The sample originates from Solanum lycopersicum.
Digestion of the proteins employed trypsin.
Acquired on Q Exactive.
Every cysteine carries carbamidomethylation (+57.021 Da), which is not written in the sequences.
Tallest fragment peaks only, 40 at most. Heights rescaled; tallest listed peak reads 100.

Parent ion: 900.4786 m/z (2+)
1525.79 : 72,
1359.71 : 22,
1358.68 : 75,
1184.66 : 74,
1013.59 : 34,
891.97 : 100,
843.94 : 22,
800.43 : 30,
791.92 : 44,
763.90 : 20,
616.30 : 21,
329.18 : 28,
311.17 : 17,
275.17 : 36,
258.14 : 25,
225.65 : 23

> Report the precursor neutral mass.
Evaluating 2 × (m/z − 1.00728) gives 1798.943 Da.

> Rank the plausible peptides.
{"LSQLTEDLRKPEDQK": 0.99}

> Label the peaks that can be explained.
258.14: y2-NH3+ | 275.17: y2+ | 311.17: b3-H2O+ | 329.18: b3+ | 616.30: y5+ | 800.43: y13++ | 843.94: y14++ | 891.97: precursor-NH3++ | 1013.59: y8+ | 1184.66: b10+ | 1358.68: y11+ | 1525.79: b13+